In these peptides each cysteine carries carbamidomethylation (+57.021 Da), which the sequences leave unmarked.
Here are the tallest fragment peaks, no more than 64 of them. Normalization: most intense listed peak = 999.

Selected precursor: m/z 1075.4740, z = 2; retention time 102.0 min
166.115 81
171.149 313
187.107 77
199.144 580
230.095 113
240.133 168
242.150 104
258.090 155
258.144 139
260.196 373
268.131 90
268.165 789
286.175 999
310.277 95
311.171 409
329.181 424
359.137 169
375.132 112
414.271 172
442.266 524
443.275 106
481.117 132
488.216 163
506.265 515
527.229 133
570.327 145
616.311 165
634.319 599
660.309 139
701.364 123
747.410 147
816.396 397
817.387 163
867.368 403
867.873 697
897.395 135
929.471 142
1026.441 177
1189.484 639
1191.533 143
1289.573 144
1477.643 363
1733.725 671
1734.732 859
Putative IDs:
#1 VVSMPCTSVYEQQDESYK 90%
Error: -0.4 ppm
Share of listed intensity explained: 49%
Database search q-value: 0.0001
Species: Pseudomonas aeruginosa
Order taken from the database: P5-V9, Q12-K18
What each peak is: y7+ at 897.395, y8+ at 1026.441, y9+ at 1189.484, y14+ at 1733.725, y14++ at 867.368, b2+ at 199.144, b3+ at 286.175, b3-H2O+ at 268.165, a2+ at 171.149, internal-PCT at 359.137, y14++ isotope at 867.873, y14+ isotope at 1734.732

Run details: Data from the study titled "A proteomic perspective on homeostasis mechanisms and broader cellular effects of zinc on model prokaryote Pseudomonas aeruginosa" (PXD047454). Sample organism: Pseudomonas aeruginosa PAO1. Recorded for this sample: material: cells; medium: M9 minimal medium; time: 16 h (mid-log phase). Proteolysis: trypsin. MS used: Q Exactive.